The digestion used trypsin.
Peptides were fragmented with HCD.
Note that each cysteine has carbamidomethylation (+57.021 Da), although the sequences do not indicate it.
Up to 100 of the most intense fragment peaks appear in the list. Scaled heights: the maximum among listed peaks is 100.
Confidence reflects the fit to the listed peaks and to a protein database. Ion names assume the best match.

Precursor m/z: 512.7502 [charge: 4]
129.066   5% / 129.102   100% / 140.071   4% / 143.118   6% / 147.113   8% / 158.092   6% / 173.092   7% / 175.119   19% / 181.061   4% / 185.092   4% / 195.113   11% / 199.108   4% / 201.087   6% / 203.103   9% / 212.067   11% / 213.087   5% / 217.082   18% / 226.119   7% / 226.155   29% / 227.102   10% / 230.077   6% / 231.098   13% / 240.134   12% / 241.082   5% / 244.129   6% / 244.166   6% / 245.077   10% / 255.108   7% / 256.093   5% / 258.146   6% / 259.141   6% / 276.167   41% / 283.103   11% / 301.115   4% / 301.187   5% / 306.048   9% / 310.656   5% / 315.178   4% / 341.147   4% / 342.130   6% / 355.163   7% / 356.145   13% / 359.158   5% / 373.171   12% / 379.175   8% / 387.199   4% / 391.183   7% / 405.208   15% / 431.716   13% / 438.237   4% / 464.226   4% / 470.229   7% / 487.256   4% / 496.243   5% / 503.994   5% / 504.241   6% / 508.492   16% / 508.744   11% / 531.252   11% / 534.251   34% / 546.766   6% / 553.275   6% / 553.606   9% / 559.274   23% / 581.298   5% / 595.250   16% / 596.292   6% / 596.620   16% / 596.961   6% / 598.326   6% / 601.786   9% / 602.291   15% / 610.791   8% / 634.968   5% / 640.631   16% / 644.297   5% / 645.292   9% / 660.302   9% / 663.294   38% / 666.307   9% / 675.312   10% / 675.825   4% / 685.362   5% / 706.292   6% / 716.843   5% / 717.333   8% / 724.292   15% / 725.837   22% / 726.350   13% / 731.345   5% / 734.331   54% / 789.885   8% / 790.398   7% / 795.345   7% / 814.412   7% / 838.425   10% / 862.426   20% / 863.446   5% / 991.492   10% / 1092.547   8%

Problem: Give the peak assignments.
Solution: 175.119: y1, 276.167: y2, 405.208: y3, 534.251: y4, 663.294: y5, 734.331: y6, 862.426: y7, 431.716: y7^2+, 496.243: y8^2+, 546.766: y9^2+, 610.791: y10^2+, 675.312: y11^2+, 725.837: y12^2+, 789.885: y13^2+, 559.274: y14^3+, 602.291: y15^3+, 640.631: y16^3+, 244.129: b2, 373.171: b3, 470.229: b4, 158.092: y1-17, 259.141: y2-17, 387.199: y3-18, 359.158: y6-17^2+, 601.786: y10-18^2+, 666.307: y11-18^2+, 226.119: b2-18, 227.102: b2-17, 355.163: b3-18, 356.145: b3-17, 581.298: b5-17, 508.492: p-17^4+, 173.092: internal AE-28, 201.087: internal AE, 203.103: internal TE-28, 213.087: internal TE-18, 217.082: internal DE-28, 226.155: internal PK, 231.098: internal TE, 240.134: internal EK-18, 245.077: internal DE, 258.146: internal EK, 342.130: internal DEP, 508.744: p-17^4+ isotope

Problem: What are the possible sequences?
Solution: KDEPKTEQTEKAEEETR
Reliability: very strong, 99%

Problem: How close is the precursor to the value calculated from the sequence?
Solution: We calculate m/z 512.7499, so the error is +0.6 ppm.

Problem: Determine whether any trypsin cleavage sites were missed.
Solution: 3 (after K1, K5 and K11).